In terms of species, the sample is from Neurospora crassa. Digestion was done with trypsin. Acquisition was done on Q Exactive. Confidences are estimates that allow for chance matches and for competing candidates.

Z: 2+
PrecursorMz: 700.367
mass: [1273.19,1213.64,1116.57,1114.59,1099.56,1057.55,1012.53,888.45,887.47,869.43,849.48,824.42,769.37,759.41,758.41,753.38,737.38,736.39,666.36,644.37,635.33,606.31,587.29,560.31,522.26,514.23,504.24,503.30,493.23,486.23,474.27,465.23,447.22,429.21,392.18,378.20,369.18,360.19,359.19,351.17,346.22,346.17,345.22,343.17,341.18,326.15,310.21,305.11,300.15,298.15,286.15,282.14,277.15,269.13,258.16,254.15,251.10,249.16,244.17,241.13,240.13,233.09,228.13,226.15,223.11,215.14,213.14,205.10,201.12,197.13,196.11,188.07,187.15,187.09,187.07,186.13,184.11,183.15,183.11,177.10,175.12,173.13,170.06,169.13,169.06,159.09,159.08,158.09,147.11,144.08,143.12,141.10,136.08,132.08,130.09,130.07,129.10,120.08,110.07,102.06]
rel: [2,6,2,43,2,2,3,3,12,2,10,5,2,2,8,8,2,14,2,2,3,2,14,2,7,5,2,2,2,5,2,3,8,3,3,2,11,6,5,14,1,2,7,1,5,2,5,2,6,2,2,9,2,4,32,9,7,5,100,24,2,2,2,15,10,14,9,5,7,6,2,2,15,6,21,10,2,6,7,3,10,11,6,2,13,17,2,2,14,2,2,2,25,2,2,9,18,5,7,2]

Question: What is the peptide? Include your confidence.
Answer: WVGGIENGIEGLR
Match confidence: secure, 98%

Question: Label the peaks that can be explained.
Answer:
* 102.06 = Imm-E
* 158.09 = y1-NH3
* 159.09 = Imm-W
* 175.12 = y1
* 258.16 = a2
* 286.15 = b2
* 343.17 = b3
* 345.22 = y3
* 474.27 = y4
* 644.37 = y6
* 758.41 = y7
* 887.47 = y8
* 1057.55 = y10
* 1114.59 = y11
* 1213.64 = y12
Looks chimeric with: EGLSYITIYDPK (2+, m/z 699.86): y1 147.11, b2 187.07, y2 244.17, b3 300.15, y3 359.19, y4 522.26, y5 635.33, y8 1012.53, y9 1099.56